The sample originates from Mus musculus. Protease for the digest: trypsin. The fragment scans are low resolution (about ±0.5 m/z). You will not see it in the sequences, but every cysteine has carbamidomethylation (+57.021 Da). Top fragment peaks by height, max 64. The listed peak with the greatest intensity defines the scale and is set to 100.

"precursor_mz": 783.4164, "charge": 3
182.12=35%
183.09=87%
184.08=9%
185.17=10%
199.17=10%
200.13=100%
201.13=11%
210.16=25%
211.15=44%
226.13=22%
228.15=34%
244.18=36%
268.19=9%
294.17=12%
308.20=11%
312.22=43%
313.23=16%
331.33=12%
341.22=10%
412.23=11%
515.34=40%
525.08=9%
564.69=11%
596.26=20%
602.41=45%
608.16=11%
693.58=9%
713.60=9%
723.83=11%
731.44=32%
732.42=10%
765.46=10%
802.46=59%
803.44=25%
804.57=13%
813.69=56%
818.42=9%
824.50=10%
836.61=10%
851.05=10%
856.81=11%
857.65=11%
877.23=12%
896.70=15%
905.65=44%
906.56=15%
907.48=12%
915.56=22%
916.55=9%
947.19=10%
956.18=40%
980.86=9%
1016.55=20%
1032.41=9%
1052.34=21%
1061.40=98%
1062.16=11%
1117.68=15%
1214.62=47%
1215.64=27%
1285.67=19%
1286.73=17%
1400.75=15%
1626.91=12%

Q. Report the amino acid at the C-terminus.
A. It is lysine (K).

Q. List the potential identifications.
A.
- QVPLTPSPKDAPTTLAESPSSPK (99%)

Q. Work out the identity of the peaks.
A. {"244.18": "y2", "331.33": "y3", "515.34": "y5", "602.41": "y6", "731.44": "y7", "802.46": "y8", "915.56": "y9", "1016.55": "y10", "1117.68": "y11", "1214.62": "y12", "1285.67": "y13", "1400.75": "y14", "813.69": "y16^2", "856.81": "y17^2", "905.65": "y18^2", "956.18": "y19^2", "1061.40": "y21^2", "228.15": "b2", "226.13": "y2-18", "896.70": "y18-18^2", "947.19": "y19-18^2", "210.16": "b2-18", "211.15": "b2-17", "308.20": "b3-17", "200.13": "a2", "608.16": "y12^2 or b12-17^2", "732.42": "y7 13C", "916.55": "y9 13C", "1215.64": "y12 13C", "1286.73": "y13 13C"}

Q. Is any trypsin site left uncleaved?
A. Cleavage did not occur after K9; the total is 1.

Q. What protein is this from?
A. Nascent polypeptide-associated complex subunit alpha, muscle-specific form (Naca, P70670), residues 1472 to 1494.